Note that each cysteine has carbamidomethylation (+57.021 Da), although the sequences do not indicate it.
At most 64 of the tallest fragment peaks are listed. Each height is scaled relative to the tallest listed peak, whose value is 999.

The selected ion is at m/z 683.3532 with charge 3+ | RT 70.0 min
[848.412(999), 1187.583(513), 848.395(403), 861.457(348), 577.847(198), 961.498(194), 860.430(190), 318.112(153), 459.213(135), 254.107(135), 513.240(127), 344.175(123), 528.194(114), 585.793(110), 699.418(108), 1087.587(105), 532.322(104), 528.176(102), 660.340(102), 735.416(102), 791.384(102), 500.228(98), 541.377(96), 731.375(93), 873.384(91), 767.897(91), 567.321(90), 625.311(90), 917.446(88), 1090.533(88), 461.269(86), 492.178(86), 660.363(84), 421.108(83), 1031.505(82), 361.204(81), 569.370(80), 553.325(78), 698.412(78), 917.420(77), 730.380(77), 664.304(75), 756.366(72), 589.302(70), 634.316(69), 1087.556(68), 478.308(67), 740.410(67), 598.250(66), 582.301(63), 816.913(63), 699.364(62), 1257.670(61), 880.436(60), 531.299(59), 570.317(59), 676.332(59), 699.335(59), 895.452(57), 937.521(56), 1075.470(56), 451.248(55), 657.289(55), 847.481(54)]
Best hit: KVEVLEYPELGMEAVWR - 0.99
Mods: none; Chemical formula: C94H146N22O27S; Calculated mass: 2047.0448 Da; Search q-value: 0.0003; Protein match: fumarate hydratase (CHLRE_06g254400v5, A8HYA9); Precursor neutral mass: 2047.038 Da; Order not shown by the fragments: K1-L5, A14-V15, W16-R17
Peak assignments:
* 848.412 = y7+
* 1187.583 = y10+
* 861.457 = b7+
* 961.498 = y8+
* 318.112 = int GME
* 344.175 = y2-NH3+
* 585.793 = y10-NH3++
* 660.340 = y5+
* 791.384 = y6+
* 1090.533 = y9+
* 361.204 = y2+
* 569.370 = b5+
* 698.412 = b6+
* 1087.556 = b9+
* 1257.670 = b11+
* 531.299 = y4+
* 657.289 = int PELGME

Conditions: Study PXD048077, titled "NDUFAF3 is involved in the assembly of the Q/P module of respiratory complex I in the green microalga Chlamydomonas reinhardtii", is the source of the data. The analysed material came from Chlamydomonas reinhardtii. Experimental condition: material: purified mitochondria; extract: immunoprecipitation eluate. Proteolysis was carried out with trypsin. Instrument: Q Exactive.